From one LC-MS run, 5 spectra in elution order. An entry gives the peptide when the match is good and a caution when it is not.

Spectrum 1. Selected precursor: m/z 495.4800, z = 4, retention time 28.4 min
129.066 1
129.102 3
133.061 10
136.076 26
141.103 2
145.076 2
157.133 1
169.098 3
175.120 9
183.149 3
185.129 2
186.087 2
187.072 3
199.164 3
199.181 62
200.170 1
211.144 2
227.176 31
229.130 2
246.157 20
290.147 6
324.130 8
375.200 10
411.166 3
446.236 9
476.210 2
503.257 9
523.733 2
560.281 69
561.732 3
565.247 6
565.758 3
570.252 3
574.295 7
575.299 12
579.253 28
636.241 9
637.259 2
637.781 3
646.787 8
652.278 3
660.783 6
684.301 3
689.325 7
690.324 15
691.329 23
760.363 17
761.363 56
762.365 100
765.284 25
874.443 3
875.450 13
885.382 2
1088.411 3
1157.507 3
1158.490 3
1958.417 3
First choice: NAHSATTW(+15.99)SGQYVGGAEAR
P(correct): 45%
Other candidates: NAH(+15.99)SATTWSGQYVGGAEAR 25%
The site of the modification is ambiguous.
Matched peaks (first sequence):
129.066 1 none
129.102 3 none
133.061 10 none
136.076 26 imm(Y)
141.103 2 none
145.076 2 none
157.133 1 none
169.098 3 none
175.120 9 y1
183.149 3 none
185.129 2 none
186.087 2 b2
187.072 3 none
199.164 3 none
199.181 62 none
200.170 1 none
211.144 2 none
227.176 31 none
229.130 2 y2-NH3
246.157 20 y2
290.147 6 none
324.130 8 none
375.200 10 y3
411.166 3 none
446.236 9 y4
476.210 2 none
503.257 9 y5
523.733 2 none
560.281 69 y6
561.732 3 none
565.247 6 none
565.758 3 none
570.252 3 b11-H2O^2+
574.295 7 none
575.299 12 none
579.253 28 b11^2+
636.241 9 none
637.259 2 none
637.781 3 none
646.787 8 none
652.278 3 b12-NH3^2+
660.783 6 b12^2+
684.301 3 none
689.325 7 none
690.324 15 y13-H2O^2+
691.329 23 none
760.363 17 none
761.363 56 none
762.365 100 none
765.284 25 none
874.443 3 none
875.450 13 none
885.382 2 b8
1088.411 3 none
1157.507 3 b11
1158.490 3 none
1958.417 3 none

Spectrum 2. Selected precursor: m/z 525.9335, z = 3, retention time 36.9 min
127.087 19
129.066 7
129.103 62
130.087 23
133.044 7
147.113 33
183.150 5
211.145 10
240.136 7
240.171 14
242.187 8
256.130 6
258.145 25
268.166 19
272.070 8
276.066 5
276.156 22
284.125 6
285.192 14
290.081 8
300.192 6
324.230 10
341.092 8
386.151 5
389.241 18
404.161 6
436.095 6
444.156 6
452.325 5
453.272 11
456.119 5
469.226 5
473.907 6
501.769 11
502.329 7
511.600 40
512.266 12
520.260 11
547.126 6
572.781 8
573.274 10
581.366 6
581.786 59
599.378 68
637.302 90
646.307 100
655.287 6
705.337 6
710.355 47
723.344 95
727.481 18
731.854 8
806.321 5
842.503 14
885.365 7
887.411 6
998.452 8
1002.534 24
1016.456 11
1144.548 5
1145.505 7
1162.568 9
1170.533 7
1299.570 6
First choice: LK(+43.01)EC(+57.02)C(+57.02)DKPLLEK
P(correct): 80%
Other candidates: (+43.01)-LKEC(+57.02)C(+57.02)DKPLLEK 5%
The site of the modification is ambiguous.
Species: Bos taurus
Matched peaks (first sequence):
127.087 19 none
129.066 7 none
129.103 62 y1-H2O
130.087 23 y1-NH3
133.044 7 imm(C(cam))
147.113 33 y1
183.150 5 internal-PL-CO
211.145 10 internal-PL
240.136 7 none
240.171 14 none
242.187 8 none
256.130 6 none
258.145 25 y2-H2O
268.166 19 b2-NH3
272.070 8 internal-EC(+57.02)-H2O
276.066 5 internal-C(+57.02)D
276.156 22 y2
284.125 6 none
285.192 14 b2
290.081 8 internal-EC(+57.02)
300.192 6 y5^2+
324.230 10 internal-PLL
341.092 8 none
386.151 5 none
389.241 18 y3
404.161 6 internal-C(+57.02)DK
436.095 6 internal-C(+57.02)C(+57.02)D
444.156 6 none
452.325 5 internal-KPLL
453.272 11 internal-PLLE
456.119 5 none
469.226 5 none
473.907 6 none
501.769 11 y8^2+
502.329 7 y4
511.600 40 none
512.266 12 none
520.260 11 precursor-NH3^3+
547.126 6 none
572.781 8 y9-H2O^2+
573.274 10 y9-NH3^2+
581.366 6 y5-H2O
581.786 59 y9^2+
599.378 68 y5
637.302 90 y10-H2O^2+
646.307 100 y10^2+
655.287 6 none
705.337 6 none
710.355 47 none
723.344 95 y11-NH3^2+
727.481 18 y6
731.854 8 y11^2+
806.321 5 none
842.503 14 y7
885.365 7 none
887.411 6 none
998.452 8 none
1002.534 24 y8
1016.456 11 none
1144.548 5 y9-H2O
1145.505 7 none
1162.568 9 y9
1170.533 7 b9-NH3
1299.570 6 none

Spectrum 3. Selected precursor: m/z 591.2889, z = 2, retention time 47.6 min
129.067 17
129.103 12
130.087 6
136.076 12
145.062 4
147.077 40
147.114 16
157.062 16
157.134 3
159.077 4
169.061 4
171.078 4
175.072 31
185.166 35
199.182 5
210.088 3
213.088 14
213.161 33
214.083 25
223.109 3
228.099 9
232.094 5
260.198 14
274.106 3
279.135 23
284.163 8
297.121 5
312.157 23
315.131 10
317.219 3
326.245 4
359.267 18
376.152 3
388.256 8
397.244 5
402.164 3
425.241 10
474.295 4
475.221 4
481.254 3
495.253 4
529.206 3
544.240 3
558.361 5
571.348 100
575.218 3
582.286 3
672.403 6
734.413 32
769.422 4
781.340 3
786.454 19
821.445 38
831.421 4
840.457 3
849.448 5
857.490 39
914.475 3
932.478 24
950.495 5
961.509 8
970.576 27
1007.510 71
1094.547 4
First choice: SSGTS(+27.99)YPDVLK
P(correct): 75%
Other candidates: SSGT(+27.99)SYPDVLK 15%
The site of the modification is ambiguous.
Species: Bos taurus
Matched peaks (first sequence):
129.067 17 none
129.103 12 y1-H2O
130.087 6 y1-NH3
136.076 12 imm(Y)
145.062 4 internal-SG
147.077 40 a2
147.114 16 y1
157.062 16 b2-H2O
157.134 3 none
159.077 4 internal-GT
169.061 4 none
171.078 4 none
175.072 31 b2
185.166 35 internal-VL-CO
199.182 5 none
210.088 3 none
213.088 14 internal-PD
213.161 33 internal-VL
214.083 25 b3-H2O
223.109 3 none
228.099 9 none
232.094 5 b3
260.198 14 y2
274.106 3 internal-GTS(+27.99)
279.135 23 none
284.163 8 none
297.121 5 none
312.157 23 internal-PDV
315.131 10 b4-H2O
317.219 3 none
326.245 4 none
359.267 18 y3
376.152 3 internal-S(+27.99)YP
388.256 8 none
397.244 5 none
402.164 3 none
425.241 10 internal-PDVL
474.295 4 y4
475.221 4 internal-YPDV
481.254 3 none
495.253 4 y9-H2O^2+
529.206 3 none
544.240 3 none
558.361 5 none
571.348 100 y5
575.218 3 none
582.286 3 precursor-H2O^2+
672.403 6 none
734.413 32 y6
769.422 4 none
781.340 3 none
786.454 19 none
821.445 38 none
831.421 4 none
840.457 3 none
849.448 5 y7
857.490 39 none
914.475 3 none
932.478 24 y8-H2O
950.495 5 y8
961.509 8 none
970.576 27 none
1007.510 71 y9
1094.547 4 y10

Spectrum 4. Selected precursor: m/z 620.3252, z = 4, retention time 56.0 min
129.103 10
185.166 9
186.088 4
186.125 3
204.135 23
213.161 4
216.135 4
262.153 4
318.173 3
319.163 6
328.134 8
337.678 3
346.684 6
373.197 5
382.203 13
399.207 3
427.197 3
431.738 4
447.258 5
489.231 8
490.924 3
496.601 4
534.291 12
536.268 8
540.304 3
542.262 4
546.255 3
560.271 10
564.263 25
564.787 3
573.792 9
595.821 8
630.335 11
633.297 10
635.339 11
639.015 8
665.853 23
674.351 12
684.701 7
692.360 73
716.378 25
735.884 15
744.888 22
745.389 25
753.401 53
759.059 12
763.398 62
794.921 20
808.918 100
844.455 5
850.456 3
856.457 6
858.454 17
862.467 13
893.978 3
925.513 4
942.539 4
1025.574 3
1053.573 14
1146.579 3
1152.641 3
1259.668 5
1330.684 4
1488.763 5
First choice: C(+39.99)LAVHPDRITIATGQVAGTSKDGK
P(correct): 70%
Matched peaks:
129.103 10 y1-H2O
185.166 9 none
186.088 4 internal-GQ
186.125 3 y2-H2O
204.135 23 y2
213.161 4 none
216.135 4 internal-SK
262.153 4 none
318.173 3 y6^2+
319.163 6 y3
328.134 8 b3
337.678 3 y7-H2O^2+
346.684 6 y7^2+
373.197 5 y8-H2O^2+
382.203 13 y8^2+
399.207 3 none
427.197 3 none
431.738 4 y9^2+
447.258 5 y4
489.231 8 none
490.924 3 none
496.601 4 none
534.291 12 y5
536.268 8 a5
540.304 3 none
542.262 4 none
546.255 3 b5-H2O
560.271 10 none
564.263 25 b5
564.787 3 b10-H2O^2+
573.792 9 b10^2+
595.821 8 none
630.335 11 b11^2+
633.297 10 none
635.339 11 y6
639.015 8 y19^3+
665.853 23 b12^2+
674.351 12 y7-H2O
684.701 7 y20^3+
692.360 73 y7
716.378 25 b13^2+
735.884 15 b14-H2O^2+
744.888 22 b14^2+
745.389 25 y8-H2O
753.401 53 none
759.059 12 b22^3+
763.398 62 y8
794.921 20 none
808.918 100 b15^2+
844.455 5 y9-H2O
850.456 3 none
856.457 6 none
858.454 17 b16^2+
862.467 13 y9
893.978 3 b17^2+
925.513 4 none
942.539 4 none
1025.574 3 none
1053.573 14 none
1146.579 3 b10
1152.641 3 none
1259.668 5 b11
1330.684 4 none
1488.763 5 b14

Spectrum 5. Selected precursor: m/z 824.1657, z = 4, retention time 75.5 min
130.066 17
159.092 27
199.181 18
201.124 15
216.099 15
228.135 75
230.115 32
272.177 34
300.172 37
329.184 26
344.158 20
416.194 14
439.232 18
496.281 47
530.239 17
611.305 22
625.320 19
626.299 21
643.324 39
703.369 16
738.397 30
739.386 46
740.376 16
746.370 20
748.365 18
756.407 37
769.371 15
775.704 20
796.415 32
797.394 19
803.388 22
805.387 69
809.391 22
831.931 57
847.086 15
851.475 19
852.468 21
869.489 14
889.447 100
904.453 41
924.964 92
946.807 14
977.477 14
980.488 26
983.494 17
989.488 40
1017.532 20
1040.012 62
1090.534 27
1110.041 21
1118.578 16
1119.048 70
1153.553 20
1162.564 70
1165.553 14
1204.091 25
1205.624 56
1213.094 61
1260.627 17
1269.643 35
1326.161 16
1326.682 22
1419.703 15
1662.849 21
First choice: INTQWLLTSGTTEANAWKSTWVGHDTFTK
P(correct): 75%
Matched peaks:
130.066 17 none
159.092 27 imm(W)
199.181 18 none
201.124 15 none
216.099 15 internal-NT
228.135 75 b2
230.115 32 internal-TQ
272.177 34 internal-WL-CO
300.172 37 internal-WL
329.184 26 b3
344.158 20 internal-NTQ
416.194 14 internal-TQW
439.232 18 b4-H2O
496.281 47 y4
530.239 17 internal-NTQW
611.305 22 y5
625.320 19 b5-H2O
626.299 21 b5-NH3
643.324 39 b5
703.369 16 none
738.397 30 b6-H2O
739.386 46 b6-NH3
740.376 16 none
746.370 20 y20^3+
748.365 18 y6
756.407 37 b6
769.371 15 none
775.704 20 none
796.415 32 none
797.394 19 none
803.388 22 none
805.387 69 y7
809.391 22 none
831.931 57 none
847.086 15 none
851.475 19 b7-H2O
852.468 21 b7-NH3
869.489 14 b7
889.447 100 y15^2+
904.453 41 y8
924.964 92 y16^2+
946.807 14 none
977.477 14 none
980.488 26 y17-H2O^2+
983.494 17 none
989.488 40 y17^2+
1017.532 20 none
1040.012 62 y18^2+
1090.534 27 y9
1110.041 21 y20-H2O^2+
1118.578 16 none
1119.048 70 y20^2+
1153.553 20 y21-H2O^2+
1162.564 70 y21^2+
1165.553 14 none
1204.091 25 y22-H2O^2+
1205.624 56 none
1213.094 61 y22^2+
1260.627 17 y23-H2O^2+
1269.643 35 y23^2+
1326.161 16 y24^2+
1326.682 22 none
1419.703 15 none
1662.849 21 none

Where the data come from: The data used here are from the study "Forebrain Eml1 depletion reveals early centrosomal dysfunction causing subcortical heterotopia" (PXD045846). Sample source (organism): Mus musculus. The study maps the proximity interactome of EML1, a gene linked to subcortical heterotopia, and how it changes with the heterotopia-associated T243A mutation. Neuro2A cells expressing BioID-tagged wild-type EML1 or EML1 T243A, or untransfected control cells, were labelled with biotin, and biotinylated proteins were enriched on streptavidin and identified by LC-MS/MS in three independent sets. Conditions of this sample: strain: Neuro2A; material: cells; genotype: BioID-EML1 T243A mutant; treatment: biotin; dose: 0.05 mM; extract: streptavidin pull-down of biotinylated proteins. The peptides come from proteins digested with trypsin. Instrument used: Q Exactive. Fragmentation used: HCD.